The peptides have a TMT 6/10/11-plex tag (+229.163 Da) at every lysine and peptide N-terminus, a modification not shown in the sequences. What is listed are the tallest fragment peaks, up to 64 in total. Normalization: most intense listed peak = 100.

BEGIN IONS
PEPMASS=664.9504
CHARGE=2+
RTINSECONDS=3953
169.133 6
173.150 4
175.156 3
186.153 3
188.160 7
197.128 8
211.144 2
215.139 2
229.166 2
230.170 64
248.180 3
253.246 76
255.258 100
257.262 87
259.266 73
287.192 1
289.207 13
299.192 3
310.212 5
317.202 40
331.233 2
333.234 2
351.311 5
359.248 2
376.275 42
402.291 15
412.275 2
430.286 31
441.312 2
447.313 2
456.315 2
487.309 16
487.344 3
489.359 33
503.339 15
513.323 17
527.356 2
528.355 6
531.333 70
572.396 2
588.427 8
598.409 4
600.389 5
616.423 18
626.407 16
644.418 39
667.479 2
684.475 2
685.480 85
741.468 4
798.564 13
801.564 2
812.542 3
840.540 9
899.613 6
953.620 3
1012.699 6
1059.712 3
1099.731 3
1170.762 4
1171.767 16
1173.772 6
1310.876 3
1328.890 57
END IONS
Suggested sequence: SITLPVLK
Probability correct: 0.75
Annotated peaks:
mz,ion
376.275,y1
489.359,y2
588.427,y3
685.480,y4
798.564,y5
899.613,y6
1012.699,y7
317.202,b1
430.286,b2
531.333,b3
644.418,b4
741.468,b5
840.540,b6
953.620,b7
359.248,y1-NH3
412.275,b2-H2O
513.323,b3-H2O
626.407,b4-H2O
289.207,a1
402.291,a2
503.339,a3
616.423,a4
812.542,a6
1328.890,p
169.133,internal-PV-CO
197.128,internal-PV
211.144,internal-LP
215.139,internal-IT
310.212,internal-LPV
230.170,cleaved tag

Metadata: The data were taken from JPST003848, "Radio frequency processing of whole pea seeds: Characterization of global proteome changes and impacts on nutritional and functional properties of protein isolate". The specimen is from Lathyrus oleraceus subsp. oleraceus. The sample: material: seed protein isolate. Peptides were produced with trypsin as the protease. Instrument of acquisition: Q Exactive.